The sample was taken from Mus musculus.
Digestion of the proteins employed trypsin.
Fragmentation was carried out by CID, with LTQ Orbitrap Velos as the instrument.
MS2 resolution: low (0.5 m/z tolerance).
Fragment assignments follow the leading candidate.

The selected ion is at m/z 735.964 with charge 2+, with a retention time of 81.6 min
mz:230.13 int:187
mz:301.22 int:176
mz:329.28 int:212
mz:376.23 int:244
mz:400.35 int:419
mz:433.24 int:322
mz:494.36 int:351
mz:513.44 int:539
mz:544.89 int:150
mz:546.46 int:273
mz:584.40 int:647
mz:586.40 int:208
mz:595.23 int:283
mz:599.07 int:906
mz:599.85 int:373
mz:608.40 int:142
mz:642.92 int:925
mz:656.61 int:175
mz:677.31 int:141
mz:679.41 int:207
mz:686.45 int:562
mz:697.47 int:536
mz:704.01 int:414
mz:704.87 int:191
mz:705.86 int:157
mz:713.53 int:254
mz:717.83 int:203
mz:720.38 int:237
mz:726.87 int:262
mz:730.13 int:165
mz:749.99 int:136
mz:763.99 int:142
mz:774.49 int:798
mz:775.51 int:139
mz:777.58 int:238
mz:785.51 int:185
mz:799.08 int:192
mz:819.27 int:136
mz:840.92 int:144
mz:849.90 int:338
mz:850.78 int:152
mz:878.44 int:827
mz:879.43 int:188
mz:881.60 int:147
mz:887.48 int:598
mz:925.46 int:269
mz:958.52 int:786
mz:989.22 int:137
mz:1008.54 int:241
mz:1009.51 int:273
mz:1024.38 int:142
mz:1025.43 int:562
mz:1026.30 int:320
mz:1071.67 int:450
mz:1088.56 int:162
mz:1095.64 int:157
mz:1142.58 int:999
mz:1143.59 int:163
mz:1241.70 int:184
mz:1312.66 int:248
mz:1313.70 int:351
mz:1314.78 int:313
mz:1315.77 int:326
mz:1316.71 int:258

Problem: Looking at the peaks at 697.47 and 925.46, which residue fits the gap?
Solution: The gap comes to 227.99. The residue that fits is cysteine (C) with N-ethylmaleimide, residue mass 228.06.

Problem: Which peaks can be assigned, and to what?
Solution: 376.23 = y1+; 433.24 = y2+; 546.46 = y3+; 774.49 = y4+; 887.48 = y5+; 958.52 = y6+; 1071.67 = y7+; 1142.58 = y8+; 329.28 = b1+; 400.35 = b2+; 513.44 = b3+; 584.40 = b4+; 697.47 = b5+; 925.46 = b6+; 1095.64 = b8+; 679.41 = b5-H2O+; 301.22 = a1+; 726.87 = prec-H2O++; 775.51 = y4+ M+1; 1143.59 = y8+ M+1

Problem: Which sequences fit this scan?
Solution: [+229.1629]-VALALC[+125.0477]LGK[+229.1629] (99%)

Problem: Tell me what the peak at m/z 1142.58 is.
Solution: For m/z 1142.58, the assignment is y8+: the last 8 residues (ALALCLGK), charge 1+.